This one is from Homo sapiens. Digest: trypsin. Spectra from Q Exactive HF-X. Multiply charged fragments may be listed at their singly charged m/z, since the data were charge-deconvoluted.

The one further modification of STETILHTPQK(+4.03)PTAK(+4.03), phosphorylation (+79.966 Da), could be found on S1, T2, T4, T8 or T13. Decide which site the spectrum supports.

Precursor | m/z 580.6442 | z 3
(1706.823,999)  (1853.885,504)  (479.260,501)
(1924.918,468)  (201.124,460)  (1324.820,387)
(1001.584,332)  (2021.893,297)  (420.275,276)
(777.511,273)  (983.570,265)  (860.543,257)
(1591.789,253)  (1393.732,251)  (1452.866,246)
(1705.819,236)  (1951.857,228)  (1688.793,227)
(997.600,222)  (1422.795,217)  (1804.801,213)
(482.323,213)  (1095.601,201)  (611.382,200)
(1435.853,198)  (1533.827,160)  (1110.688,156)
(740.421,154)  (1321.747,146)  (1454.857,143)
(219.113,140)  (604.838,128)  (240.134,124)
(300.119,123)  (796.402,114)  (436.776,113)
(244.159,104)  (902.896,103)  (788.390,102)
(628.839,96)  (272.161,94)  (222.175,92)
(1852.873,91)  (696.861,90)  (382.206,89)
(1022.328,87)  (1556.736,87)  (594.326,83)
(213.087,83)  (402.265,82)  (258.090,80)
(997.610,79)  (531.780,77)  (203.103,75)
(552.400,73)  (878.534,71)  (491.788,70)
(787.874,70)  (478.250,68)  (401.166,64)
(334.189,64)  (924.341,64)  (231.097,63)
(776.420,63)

site: T8 | peptide: STETILHT(+79.97)PQK(+4.03)PTAK(+4.03). ion(s): y10^2+ at 604.838, y9 at 1095.601 and y11 at 1321.747 | fits: T8 | does not fit: T4. The modification must be on T8, not on T13, to fit y4 at 420.275, y5 at 552.400 and y7 at 777.511. y9 at 1095.601, y11 at 1321.747 and y12 at 1422.795: consistent with T8, not with T2.

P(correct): 99%
Fragment ions:
| m/z | ion |
|---|---|
| 222.175 | y2 |
| 300.119 | b3-H2O |
| 401.166 | b4-H2O |
| 402.265 | y4-H2O |
| 420.275 | y4 |
| 552.400 | y5 |
| 604.838 | y10^2+ |
| 776.420 | y13^2+ |
| 777.511 | y7 |
| 860.543 | y8-H3PO4 |
| 997.600 | y9-H3PO4 |
| 1095.601 | y9 |
| 1110.688 | y10-H3PO4 |
| 1321.747 | y11 |
| 1324.820 | y12-H3PO4 |
| 1422.795 | y12 |
| 1533.827 | y13-H2O |